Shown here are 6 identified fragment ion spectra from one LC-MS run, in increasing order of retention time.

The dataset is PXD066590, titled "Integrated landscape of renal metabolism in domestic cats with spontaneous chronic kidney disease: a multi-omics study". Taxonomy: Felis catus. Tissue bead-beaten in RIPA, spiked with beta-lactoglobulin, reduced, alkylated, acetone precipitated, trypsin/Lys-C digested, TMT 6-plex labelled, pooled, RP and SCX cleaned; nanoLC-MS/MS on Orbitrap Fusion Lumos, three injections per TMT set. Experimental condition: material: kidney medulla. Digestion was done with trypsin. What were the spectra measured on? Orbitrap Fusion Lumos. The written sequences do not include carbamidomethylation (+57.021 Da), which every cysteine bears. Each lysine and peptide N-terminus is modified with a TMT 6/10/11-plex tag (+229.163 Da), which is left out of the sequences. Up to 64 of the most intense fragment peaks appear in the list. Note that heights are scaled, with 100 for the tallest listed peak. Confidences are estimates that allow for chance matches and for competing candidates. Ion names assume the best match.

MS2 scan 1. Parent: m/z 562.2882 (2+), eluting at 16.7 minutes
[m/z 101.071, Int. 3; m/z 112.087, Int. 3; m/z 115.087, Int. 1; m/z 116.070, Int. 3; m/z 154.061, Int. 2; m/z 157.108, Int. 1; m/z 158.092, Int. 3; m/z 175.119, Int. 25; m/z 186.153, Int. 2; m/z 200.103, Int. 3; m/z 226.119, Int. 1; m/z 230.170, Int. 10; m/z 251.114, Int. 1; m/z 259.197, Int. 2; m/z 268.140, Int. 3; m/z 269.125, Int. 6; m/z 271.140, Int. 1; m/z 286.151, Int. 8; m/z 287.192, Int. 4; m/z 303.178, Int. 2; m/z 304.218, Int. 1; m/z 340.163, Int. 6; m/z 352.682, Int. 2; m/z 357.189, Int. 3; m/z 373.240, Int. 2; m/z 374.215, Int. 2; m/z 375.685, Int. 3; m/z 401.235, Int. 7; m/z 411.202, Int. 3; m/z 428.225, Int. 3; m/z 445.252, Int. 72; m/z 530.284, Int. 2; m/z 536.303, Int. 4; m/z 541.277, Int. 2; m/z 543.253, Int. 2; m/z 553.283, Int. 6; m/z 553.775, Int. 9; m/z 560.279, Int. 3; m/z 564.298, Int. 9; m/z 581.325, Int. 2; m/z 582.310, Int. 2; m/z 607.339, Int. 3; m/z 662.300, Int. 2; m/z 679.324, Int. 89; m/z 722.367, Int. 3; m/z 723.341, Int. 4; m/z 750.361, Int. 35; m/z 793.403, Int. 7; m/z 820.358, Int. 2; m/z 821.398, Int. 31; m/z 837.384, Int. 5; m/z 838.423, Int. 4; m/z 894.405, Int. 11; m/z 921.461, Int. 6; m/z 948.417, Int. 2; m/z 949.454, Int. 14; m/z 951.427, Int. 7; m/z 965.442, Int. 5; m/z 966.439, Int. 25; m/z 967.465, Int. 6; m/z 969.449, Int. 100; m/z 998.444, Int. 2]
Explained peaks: imm(Q) (101.071), imm(R-NH3) (112.087), y1-H2O (157.108), y1-NH3 (158.092), y1 (175.119), internal AQ (200.103), tag ion (230.170), a1 (259.197), internal AAQ (271.140), y2-NH3 (286.151), b1 (287.192), y2 (303.178), y3-NH3 (357.189), a2 (373.240), y3 (374.215), b2 (401.235), y4-NH3 (428.225), y4 (445.252), a3 (536.303), y5-NH3 (543.253), parent-H2O++ (553.283), parent-NH3++ (553.775), y5 (560.279), b3 (564.298), b4-NH3 (662.300), b4 (679.324), a5 (722.367), y6 (723.341), b5 (750.361), a6 (793.403), y7-NH3 (820.358), b6 (821.398), y7 (837.384), a7 (921.461), b7 (949.454)
Call: GNYDAAQR (99%)
Mods: only the fixed ones

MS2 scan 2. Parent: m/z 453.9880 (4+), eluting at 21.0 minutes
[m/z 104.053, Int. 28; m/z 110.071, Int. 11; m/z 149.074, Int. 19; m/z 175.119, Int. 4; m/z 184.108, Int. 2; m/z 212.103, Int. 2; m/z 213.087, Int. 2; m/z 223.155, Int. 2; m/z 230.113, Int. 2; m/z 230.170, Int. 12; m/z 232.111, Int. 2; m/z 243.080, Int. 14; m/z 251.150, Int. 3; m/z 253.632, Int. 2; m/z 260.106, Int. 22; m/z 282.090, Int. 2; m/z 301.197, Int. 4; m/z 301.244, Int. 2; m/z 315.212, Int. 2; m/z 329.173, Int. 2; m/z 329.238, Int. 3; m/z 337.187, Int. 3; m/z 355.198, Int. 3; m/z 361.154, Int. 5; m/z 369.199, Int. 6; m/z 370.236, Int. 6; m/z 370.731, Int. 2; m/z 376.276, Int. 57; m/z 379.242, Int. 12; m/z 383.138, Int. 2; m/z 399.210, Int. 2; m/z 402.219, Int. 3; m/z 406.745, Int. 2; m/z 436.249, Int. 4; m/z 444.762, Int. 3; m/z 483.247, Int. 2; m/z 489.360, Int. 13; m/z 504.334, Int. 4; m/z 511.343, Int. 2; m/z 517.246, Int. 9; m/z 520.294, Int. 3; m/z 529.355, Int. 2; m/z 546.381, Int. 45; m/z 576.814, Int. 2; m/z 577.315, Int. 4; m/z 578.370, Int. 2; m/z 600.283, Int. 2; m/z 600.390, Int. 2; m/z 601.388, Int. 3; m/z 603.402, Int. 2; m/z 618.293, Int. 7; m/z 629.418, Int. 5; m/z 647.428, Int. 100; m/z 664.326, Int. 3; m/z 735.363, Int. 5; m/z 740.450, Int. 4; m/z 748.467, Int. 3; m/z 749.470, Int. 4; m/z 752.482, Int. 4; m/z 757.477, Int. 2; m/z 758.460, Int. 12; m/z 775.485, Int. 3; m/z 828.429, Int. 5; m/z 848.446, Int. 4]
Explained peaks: imm(H) (110.071), y1 (175.119), tag ion (230.170), y4++ (253.632), y9+++ (329.173), y3 (369.199), b2 (402.219), b7++ (483.247), b3 (517.246), b4-H2O (600.283), b4 (618.293), y6 (664.326), y7 (735.363), b6 (828.429), y8 (848.446)
Call: GDDTPLHLAASHGHR (90%)
Mods: only the fixed ones

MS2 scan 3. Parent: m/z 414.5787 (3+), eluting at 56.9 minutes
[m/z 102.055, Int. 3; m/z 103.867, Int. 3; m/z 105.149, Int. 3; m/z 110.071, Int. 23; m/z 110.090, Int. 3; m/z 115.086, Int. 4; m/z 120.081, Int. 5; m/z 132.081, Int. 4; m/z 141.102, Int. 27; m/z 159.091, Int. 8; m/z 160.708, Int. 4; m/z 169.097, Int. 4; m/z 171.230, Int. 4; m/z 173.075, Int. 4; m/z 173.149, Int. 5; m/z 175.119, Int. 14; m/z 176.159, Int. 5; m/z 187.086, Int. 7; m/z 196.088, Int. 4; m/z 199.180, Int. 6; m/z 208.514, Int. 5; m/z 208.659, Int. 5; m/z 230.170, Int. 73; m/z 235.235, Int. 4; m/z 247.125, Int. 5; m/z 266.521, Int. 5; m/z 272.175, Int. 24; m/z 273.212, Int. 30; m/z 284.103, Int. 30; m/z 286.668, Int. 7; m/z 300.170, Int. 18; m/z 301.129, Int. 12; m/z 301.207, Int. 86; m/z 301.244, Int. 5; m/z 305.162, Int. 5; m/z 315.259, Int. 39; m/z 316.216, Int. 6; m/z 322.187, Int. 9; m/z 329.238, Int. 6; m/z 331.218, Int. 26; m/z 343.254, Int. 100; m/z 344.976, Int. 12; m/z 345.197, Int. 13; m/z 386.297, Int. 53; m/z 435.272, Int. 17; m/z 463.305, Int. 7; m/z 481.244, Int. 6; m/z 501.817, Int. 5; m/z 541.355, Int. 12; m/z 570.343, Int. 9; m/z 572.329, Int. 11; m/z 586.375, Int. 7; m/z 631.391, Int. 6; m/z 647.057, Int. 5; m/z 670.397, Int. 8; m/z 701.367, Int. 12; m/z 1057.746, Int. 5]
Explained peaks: imm(E) (102.055), imm(H) (110.071), imm(F) (120.081), y1 (175.119), tag ion (230.170), y4++ (286.668), y2-NH3 (305.162), y2 (322.187), b1 (331.218), y3 (435.272), b3 (541.355), y4 (572.329), b4 (670.397), y5 (701.367)
Call: TPLEHIFR (90%)
Mods: only the fixed ones

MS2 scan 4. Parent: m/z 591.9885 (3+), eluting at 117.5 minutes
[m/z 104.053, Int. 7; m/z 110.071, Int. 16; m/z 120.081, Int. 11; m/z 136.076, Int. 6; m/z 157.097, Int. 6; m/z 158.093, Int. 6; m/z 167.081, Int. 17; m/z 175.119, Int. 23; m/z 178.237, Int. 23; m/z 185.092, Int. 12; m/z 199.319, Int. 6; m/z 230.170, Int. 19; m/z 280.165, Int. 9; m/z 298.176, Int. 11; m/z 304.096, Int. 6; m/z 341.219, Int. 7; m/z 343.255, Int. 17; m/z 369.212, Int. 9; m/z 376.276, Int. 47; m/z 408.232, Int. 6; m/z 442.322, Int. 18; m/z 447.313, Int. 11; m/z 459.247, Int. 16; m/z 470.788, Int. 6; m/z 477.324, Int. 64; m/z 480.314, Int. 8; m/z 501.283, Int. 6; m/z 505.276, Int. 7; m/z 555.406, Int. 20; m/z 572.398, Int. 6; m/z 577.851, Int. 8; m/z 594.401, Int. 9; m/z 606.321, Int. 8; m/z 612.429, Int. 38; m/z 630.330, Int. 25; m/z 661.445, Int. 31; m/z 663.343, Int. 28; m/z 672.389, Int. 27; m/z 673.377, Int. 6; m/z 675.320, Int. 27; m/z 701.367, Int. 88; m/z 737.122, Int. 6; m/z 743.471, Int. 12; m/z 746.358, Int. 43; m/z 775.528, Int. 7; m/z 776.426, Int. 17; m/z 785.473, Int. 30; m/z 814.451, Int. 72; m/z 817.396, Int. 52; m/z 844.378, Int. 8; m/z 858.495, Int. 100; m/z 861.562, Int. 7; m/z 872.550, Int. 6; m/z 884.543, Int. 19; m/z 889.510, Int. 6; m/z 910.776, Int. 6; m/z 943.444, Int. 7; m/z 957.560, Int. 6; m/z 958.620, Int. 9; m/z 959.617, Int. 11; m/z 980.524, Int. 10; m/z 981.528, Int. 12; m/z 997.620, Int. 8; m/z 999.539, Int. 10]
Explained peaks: imm(M) (104.053), imm(H) (110.071), imm(F) (120.081), y1-NH3 (158.093), y1 (175.119), tag ion (230.170), internal GMD (304.096), b1 (343.255), b2 (442.322), y3 (459.247), b3 (555.406), b4 (612.429), y5 (675.320), b5 (743.471), y6 (746.358), y7 (817.396), b6 (858.495), b7 (957.560)
Call: IVIGMDVAASEFHR (99%)
Mods: only the fixed ones

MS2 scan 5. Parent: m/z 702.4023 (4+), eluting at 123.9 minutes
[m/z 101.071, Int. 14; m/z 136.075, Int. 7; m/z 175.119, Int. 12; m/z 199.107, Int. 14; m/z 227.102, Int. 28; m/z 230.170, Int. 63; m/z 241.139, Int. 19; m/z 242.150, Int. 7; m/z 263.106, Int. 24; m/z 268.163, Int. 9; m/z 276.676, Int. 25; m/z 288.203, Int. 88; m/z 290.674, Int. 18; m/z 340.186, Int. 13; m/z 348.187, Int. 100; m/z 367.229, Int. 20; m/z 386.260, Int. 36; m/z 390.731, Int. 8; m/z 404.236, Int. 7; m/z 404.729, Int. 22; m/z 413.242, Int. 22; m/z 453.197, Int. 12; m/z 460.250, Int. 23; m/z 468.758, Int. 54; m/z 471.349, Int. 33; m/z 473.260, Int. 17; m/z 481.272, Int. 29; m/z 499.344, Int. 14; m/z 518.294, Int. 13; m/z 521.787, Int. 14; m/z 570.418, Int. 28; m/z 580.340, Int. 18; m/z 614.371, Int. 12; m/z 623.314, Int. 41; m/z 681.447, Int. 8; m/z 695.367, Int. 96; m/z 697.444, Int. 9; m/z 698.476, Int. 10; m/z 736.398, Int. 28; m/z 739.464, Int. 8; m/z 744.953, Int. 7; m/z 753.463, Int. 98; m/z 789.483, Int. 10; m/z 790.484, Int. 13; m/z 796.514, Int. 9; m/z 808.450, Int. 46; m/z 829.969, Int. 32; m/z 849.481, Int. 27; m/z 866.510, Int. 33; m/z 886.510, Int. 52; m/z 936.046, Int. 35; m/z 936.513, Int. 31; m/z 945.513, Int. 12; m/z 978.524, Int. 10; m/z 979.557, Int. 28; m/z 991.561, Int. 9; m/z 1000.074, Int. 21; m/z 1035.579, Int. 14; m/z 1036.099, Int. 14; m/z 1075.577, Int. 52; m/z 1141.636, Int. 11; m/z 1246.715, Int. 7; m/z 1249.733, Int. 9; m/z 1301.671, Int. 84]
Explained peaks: imm(Q) (101.071), imm(Y) (136.075), y1 (175.119), internal PE-CO (199.107), internal PE (227.102), tag ion (230.170), b2++ (241.139), internal LQ (242.150), y2 (288.203), b3++ (290.674), internal PEL (340.186), b4++ (348.187), b1 (367.229), b5++ (404.729), internal PEPE (453.197), y4 (460.250), b6++ (468.758), internal LK (471.349), b2 (481.272), b7++ (518.294), internal VLK (570.418), b3 (580.340), y5 (623.314), b4 (695.367), internal LKPE (697.444), internal QVLK (698.476), y6 (736.398), b9-NH3++ (744.953), b9++ (753.463), b5 (808.450), y12++ (829.969), y7 (849.481), b11++ (866.510), y13++ (886.510), y14++ (936.046), b6 (936.513), y8 (978.524), b13++ (979.557), y15-NH3++ (991.561), y15++ (1000.074), b7 (1035.579), b14++ (1036.099), y9 (1075.577), y11 (1301.671)
Call: HNVDLQVLKPEPELLYGDLR (99%)
Mods: only the fixed ones

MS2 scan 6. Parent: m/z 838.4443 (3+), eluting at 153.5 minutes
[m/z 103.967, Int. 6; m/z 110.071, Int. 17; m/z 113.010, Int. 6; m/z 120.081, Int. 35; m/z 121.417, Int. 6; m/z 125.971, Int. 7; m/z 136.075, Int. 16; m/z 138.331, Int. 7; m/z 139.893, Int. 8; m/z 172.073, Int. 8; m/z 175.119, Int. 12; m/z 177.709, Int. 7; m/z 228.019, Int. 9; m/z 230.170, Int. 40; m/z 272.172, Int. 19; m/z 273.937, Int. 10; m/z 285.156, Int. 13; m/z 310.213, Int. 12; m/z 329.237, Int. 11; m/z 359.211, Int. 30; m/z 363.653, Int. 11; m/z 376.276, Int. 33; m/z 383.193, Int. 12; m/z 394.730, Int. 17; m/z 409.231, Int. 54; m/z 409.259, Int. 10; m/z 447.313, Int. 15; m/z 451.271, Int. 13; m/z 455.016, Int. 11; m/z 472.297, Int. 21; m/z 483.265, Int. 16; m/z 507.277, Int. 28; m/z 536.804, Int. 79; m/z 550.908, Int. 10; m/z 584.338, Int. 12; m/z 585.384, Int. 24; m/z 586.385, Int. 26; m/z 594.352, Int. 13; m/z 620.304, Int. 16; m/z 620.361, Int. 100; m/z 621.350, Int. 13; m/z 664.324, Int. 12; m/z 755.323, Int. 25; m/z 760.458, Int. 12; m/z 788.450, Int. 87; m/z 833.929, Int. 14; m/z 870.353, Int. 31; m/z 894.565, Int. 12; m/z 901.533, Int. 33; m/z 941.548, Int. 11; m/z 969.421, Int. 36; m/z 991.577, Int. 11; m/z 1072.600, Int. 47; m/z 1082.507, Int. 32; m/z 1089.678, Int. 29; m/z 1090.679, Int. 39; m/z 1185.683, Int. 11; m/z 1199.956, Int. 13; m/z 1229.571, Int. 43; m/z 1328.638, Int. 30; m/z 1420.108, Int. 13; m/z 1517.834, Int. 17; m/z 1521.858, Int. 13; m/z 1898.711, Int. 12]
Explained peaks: imm(H) (110.071), imm(F) (120.081), imm(Y) (136.075), internal NG (172.073), y1 (175.119), tag ion (230.170), y2 (272.172), internal ING (285.156), y3 (409.231), b2 (507.277), b3 (620.361), y6 (755.323), a5 (760.458), b5 (788.450), y7 (870.353), b6 (901.533), y8 (969.421), b8 (1072.600), y9 (1082.507), b9 (1185.683), y10 (1229.571), y11 (1328.638)
Call: NYLPAINGIVFLVDCADHPR (99%)
Mods: only the fixed ones